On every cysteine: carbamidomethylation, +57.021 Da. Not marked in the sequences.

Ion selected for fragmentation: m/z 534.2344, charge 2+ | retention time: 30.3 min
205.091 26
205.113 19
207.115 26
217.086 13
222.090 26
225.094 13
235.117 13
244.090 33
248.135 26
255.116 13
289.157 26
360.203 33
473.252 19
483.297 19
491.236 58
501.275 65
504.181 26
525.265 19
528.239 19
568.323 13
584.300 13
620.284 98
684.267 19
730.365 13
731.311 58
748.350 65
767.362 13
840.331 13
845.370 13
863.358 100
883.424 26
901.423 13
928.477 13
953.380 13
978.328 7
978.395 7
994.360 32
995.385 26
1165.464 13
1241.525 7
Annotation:
mz,ion
289.157,y2 +NR
360.203,y3 +A
491.236,y4 +M
620.284,y5 +E
748.350,y6 +Q
863.358,y7 +D
731.311,y6-NH3
845.370,y7-H2O
244.090,internal-DQ
Candidate: GFDQEMANR
Reliability: firm
Runners-up: n/a
Mods: none
Calculated mass: 1066.4502 Da
Matched intensity: 45%
Bond coverage: 6 of 8
Precursor neutral mass: 1066.454 Da

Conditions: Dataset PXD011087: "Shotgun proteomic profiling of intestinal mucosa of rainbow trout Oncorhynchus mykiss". Material from Oncorhynchus mykiss was analysed. Conditions of this sample: material: posterior intestinal mucosa; treatment: Yersinia ruckeri biotype 1 (CSF007-82) bath exposure; time: 3 days post exposure; extract: FASP tryptic digest. Proteolytic enzyme: trypsin. The peptides were measured on TripleTOF 5600.